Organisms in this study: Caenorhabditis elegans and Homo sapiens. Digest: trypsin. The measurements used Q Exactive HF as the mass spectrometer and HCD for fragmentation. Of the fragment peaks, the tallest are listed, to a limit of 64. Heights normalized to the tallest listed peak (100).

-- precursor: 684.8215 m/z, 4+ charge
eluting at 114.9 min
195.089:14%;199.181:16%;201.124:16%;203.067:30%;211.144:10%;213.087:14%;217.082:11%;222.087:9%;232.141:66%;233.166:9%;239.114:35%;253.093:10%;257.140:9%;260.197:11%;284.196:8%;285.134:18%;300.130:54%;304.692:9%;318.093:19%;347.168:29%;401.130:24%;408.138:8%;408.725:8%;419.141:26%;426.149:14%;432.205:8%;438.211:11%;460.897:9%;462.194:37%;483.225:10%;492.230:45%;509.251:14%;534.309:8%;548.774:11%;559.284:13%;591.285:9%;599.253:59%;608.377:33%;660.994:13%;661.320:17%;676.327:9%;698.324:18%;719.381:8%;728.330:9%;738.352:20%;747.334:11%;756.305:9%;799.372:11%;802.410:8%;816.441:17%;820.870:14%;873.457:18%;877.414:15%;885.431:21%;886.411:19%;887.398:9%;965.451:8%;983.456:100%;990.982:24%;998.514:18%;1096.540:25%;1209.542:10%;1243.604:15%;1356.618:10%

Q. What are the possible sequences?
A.
- SDDTVTHPDIQFHFLPSTVHDDGR (99%)

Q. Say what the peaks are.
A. int. TV 201.124, b2 203.067, int. LP 211.144, int. PD 213.087, int. DT 217.082, y2 232.141, int. TH 239.114, int. HD 253.093, int. FH-CO 257.140, int. FH 285.134, y5^2 300.130, b3 318.093, y3 347.168, b4-H2O 401.130, b4 419.141, int. FHF 432.205, y12^3 460.897, y4 462.194, y9-H2O^2 483.225, y9^2 492.230, y10^2 548.774, y5 599.253, y17^3 660.994, y6 698.324, b13^2 747.334, y7 799.372, b14^2 820.870, b15^2 877.414, y8 886.411, y9-H2O 965.451, y9 983.456, y17^2 990.982, y10 1096.540, b11 1209.542, y11 1243.604, b12 1356.618